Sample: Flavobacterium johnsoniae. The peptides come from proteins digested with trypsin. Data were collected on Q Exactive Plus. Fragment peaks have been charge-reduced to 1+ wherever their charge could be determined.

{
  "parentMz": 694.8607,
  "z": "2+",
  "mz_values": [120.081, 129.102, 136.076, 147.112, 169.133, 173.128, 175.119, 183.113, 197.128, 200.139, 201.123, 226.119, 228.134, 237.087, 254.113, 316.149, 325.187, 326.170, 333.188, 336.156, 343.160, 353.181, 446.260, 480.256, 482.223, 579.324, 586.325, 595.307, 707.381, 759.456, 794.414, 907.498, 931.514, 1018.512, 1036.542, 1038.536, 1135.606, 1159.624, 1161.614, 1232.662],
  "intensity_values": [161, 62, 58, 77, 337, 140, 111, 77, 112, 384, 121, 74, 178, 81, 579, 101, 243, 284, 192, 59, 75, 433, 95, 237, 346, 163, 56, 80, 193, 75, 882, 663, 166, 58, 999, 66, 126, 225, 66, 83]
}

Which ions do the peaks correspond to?
175.119: y1 +R
333.188: y3 +SA
480.256: y4 +F
579.324: y5 +V
707.381: y6 +Q
794.414: y7 +S
907.498: y8 +L
1036.542: y9 +E
1135.606: y10 +V
1232.662: y11 +P
254.113: b2 +[Formyl]-QP
353.181: b3 +V
482.223: b4 +E
595.307: b5 +L
237.087: b2-17
336.156: b3-17
226.119: a2
325.187: a3
169.133: PV-28 internal
173.128: LS-28 internal
183.113: LS-18 internal
197.128: PV internal
200.139: QV-28 internal
201.123: LS internal
228.134: QV internal
326.170: PVE internal
120.081: imm F

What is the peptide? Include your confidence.
  [Formyl]-QPVELSQVFSAR - 90%

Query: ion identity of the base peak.
Identity of m/z 1036.542: y9 - the last 9 residues (ELSQVFSAR), charge 1+.